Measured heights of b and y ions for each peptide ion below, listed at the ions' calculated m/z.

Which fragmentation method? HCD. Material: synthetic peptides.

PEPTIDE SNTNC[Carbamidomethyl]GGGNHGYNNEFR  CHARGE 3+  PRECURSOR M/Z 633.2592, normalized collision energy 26
175.1190 / 4 y1
202.0822 / 45 b2
303.1299 / 10 b3
322.1874 / 13 y2
417.1729 / 5 b4
451.2299 / 1 y3
518.7334 / 7 y8²⁺
565.2729 / 3 y4
575.7549 / 2 y9²⁺
577.2035 / 5 b5
604.2656 / 9 y10²⁺
610.2309 / 4 b12²⁺
632.7763 / 27 y11²⁺
661.2870 / 88 y12²⁺
679.3158 / 8 y5
724.2738 / 1 b14²⁺
741.3024 / 84 y13²⁺
798.3239 / 70 y14²⁺
842.3792 / 5 y6
848.8477 / 100 y15²⁺
899.4006 / 18 y7
905.8691 / 3 y16²⁺
1036.4595 / 3 y8
1321.5669 / 1 y12

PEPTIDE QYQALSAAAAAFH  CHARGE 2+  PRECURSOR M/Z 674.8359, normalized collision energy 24
156.0768 / 20 y1
292.1292 / 21 b2
303.1452 / 16 y2
374.1823 / 14 y3
420.1878 / 14 b3
445.2194 / 13 y4
491.2249 / 16 b4
516.2565 / 15 y5
529.2749 / 8 y11²⁺
587.2936 / 40 y6
604.3090 / 8 b5
658.3307 / 30 y7
745.3628 / 100 y8
858.4468 / 39 y9
929.4839 / 41 y10
1057.5425 / 30 y11

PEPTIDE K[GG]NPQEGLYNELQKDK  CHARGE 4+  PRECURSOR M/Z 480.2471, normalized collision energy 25
147.1128 / 10 y1
179.0977 / 2 b2²⁺
227.6241 / 2 b3²⁺
262.1397 / 4 y2
291.6534 / 4 b4²⁺
356.1747 / 3 b5²⁺
357.1881 / 24 b2
390.2347 / 5 y3
437.7351 / 6 y7²⁺
446.2296 / 2 y11³⁺
454.2408 / 3 b3
518.2933 / 5 y4
519.2667 / 36 y8²⁺
521.2667 / 100 y13³⁺
559.2811 / 3 y14³⁺
575.8088 / 15 y9²⁺
582.2994 / 10 b4
604.3195 / 76 y10²⁺
631.3774 / 9 y5
668.8408 / 77 y11²⁺
732.8701 / 8 y12²⁺
760.4199 / 5 y6
768.3635 / 3 b6
781.3965 / 7 y13²⁺
874.4629 / 7 y7
1037.5262 / 7 y8

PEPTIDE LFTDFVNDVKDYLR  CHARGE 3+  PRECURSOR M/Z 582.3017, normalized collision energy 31
175.1190 / 20 y1
261.1598 / 34 b2
288.2030 / 9 y2
347.6978 / 2 y5²⁺
362.2074 / 3 b3
397.2320 / 3 y6²⁺
451.2664 / 24 y3
454.7455 / 11 y7²⁺
477.2344 / 4 b4
511.7669 / 11 y8²⁺
561.3011 / 11 y9²⁺
566.2933 / 54 y4
624.3028 / 4 b5
634.8353 / 23 y10²⁺
692.3488 / 10 y11²⁺
694.3882 / 2 y5
742.8726 / 34 y12²⁺
816.4069 / 12 y13²⁺
908.4836 / 14 y7
1022.5266 / 100 y8
1121.5950 / 32 y9
1268.6633 / 10 y10
1383.6903 / 4 y11

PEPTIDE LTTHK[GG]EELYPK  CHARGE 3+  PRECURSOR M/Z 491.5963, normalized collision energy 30
147.1128 / 15 y1
215.1390 / 13 b2
244.1656 / 77 y2
407.2289 / 15 y3
412.7167 / 2 b6²⁺
453.2456 / 2 b4
477.2380 / 3 b7²⁺
510.7717 / 3 y7²⁺
520.3130 / 7 y4
533.7800 / 2 b8²⁺
579.3011 / 29 y8²⁺
629.8250 / 66 y9²⁺
649.3555 / 12 y5
680.3488 / 100 y10²⁺
778.3981 / 10 y6
953.4687 / 8 b7
1020.5360 / 13 y7
1157.5950 / 3 y8